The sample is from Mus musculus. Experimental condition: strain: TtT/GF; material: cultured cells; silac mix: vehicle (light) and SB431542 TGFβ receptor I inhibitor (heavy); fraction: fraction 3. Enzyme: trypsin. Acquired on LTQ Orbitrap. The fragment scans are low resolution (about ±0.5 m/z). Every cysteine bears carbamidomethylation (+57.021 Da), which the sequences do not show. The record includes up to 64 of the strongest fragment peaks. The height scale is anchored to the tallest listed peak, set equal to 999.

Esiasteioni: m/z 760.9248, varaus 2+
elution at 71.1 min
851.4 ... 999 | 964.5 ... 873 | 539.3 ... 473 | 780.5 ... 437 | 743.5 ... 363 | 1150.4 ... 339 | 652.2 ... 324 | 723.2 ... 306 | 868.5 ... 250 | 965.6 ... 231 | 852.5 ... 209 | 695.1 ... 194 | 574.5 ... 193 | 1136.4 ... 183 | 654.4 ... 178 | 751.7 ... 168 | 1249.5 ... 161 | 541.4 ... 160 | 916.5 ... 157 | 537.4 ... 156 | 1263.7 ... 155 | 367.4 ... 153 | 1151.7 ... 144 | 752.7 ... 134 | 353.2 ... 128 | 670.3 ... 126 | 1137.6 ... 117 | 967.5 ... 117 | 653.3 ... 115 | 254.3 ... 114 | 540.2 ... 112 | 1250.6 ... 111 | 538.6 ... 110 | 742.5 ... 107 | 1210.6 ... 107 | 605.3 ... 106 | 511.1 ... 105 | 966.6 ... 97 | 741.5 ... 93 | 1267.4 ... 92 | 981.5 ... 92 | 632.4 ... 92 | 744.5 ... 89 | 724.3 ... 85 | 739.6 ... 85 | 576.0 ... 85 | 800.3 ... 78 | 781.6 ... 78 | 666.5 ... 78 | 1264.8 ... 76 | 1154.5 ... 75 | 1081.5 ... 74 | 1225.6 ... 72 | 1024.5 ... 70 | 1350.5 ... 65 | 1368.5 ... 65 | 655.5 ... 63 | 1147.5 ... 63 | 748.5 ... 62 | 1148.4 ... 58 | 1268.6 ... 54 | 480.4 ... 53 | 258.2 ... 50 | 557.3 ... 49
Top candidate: EQLWLANEGLITK[+6.0201] (99%)
Explained intensity: 59%
Cleavages seen: 11 of 12
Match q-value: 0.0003
Organism: Mus musculus
Observed mass: 1519.835 Da
Order taken from the database: E1-Q2
Ion assignments:
y_2	254.3
b_2	258.2
b_3-H2O	353.2
y_3	367.4
y_4	480.4
y_5	537.4
b_4-H2O	539.3
b_4	557.3
y_10(2+)	576.0
y_11(2+)	632.4
b_5-H2O	652.2
y_6	666.5
b_5	670.3
b_6-H2O	723.2
b_6	741.5
precursor-H2O(2+)	751.7
y_7	780.5
y_7 M+1	781.6
y_8	851.4
y_8 M+1	852.5
y_9	964.5
y_9 M+1	965.6
b_8-NH3	967.5
b_9-NH3	1024.5
y_10	1150.4
b_10	1154.5
y_11	1263.7
y_11 M+1	1264.8
b_12	1368.5